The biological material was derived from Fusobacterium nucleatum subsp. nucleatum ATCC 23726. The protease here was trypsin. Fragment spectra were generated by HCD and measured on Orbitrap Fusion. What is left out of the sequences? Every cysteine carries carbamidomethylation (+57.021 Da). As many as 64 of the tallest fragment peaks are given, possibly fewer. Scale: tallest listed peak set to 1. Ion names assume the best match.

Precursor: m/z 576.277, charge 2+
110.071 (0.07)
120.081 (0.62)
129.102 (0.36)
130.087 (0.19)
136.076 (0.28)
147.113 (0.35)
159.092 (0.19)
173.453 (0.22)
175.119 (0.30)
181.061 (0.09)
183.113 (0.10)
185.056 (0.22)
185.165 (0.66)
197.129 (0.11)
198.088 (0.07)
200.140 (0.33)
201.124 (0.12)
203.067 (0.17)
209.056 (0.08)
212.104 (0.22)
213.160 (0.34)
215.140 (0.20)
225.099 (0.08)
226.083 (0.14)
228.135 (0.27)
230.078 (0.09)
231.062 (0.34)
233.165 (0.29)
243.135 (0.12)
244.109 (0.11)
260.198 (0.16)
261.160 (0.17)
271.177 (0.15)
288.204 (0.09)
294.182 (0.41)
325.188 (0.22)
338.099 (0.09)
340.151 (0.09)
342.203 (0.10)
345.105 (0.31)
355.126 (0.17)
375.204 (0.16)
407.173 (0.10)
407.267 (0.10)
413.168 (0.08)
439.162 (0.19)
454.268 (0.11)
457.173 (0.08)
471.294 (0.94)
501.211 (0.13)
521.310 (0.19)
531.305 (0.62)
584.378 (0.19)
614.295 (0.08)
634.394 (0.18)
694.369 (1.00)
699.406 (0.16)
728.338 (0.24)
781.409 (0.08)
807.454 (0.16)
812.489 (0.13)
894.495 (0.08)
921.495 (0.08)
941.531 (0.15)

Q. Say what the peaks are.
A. 136.08 -> imm. Y, 159.09 -> imm. W, 175.12 -> y1, 203.07 -> a2, 231.06 -> b2, 271.18 -> y2-NH3, 288.20 -> y2, 345.11 -> b3, 407.17 -> internal-YGW, 531.31 -> y4, 694.37 -> y5, 807.45 -> y6, 921.50 -> y7

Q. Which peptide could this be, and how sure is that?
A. DDNIYGWLR, 0.99

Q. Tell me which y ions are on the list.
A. y1, y2, y4, y5, y6 and y7.

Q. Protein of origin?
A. RelA/SpoT family protein (relA, D5RBD6), residues 349 to 357.